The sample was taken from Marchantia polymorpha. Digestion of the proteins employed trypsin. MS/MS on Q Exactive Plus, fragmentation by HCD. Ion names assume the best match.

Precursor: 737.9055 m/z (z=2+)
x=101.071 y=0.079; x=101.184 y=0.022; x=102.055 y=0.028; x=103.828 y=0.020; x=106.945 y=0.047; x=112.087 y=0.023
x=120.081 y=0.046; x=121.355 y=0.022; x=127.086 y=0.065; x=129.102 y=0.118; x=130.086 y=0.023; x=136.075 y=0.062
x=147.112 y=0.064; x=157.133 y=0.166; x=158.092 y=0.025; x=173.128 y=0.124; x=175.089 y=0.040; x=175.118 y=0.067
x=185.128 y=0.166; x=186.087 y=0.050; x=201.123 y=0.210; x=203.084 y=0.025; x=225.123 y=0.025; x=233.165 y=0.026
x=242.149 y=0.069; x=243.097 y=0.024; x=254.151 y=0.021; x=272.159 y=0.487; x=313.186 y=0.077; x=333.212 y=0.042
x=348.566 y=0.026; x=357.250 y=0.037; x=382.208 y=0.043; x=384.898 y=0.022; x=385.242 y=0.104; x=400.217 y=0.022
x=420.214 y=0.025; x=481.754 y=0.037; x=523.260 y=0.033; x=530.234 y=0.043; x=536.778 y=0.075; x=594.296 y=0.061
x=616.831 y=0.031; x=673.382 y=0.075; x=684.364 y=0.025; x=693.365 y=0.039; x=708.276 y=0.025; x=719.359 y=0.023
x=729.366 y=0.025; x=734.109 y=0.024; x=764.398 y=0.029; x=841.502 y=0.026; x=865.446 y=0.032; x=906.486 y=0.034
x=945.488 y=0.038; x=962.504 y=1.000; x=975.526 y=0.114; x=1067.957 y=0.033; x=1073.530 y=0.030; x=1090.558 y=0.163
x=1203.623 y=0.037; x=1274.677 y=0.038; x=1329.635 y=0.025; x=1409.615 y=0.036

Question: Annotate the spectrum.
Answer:
m/z 175.118: y1 +R
m/z 523.260: y4 +YAN
m/z 594.296: y5 +A
m/z 693.365: y6 +V
m/z 764.398: y7 +A
m/z 865.446: y8 +T
m/z 962.504: y9 +P
m/z 481.754: y9^2
m/z 1090.558: y10 +Q
m/z 1274.677: y12 +AL
m/z 201.123: b2 +SI
m/z 272.159: b3 +A
m/z 385.242: b4 +L
m/z 158.092: y1-NH3
m/z 1073.530: y10-NH3
m/z 536.778: y10-H2O^2
m/z 254.151: b3-H2O
m/z 173.128: a2
m/z 357.250: a4
m/z 157.133: int. IA-CO
m/z 185.128: int. IA
m/z 186.087: int. AN
m/z 242.149: int. LQ
m/z 313.186: int. ALQ
m/z 101.071: Q immonium
m/z 112.087: R-NH3 immonium
m/z 136.075: Y immonium

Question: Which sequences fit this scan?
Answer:
* SIALQPTAVAYANR - 0.99

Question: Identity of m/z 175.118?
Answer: The peak at m/z 175.118 comes from y1, that is, the last residue (R), charge 1+.

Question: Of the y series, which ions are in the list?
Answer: y1, y4, y5, y6, y7, y8, y9, y10 and y12.

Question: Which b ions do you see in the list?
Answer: b2, b3 and b4.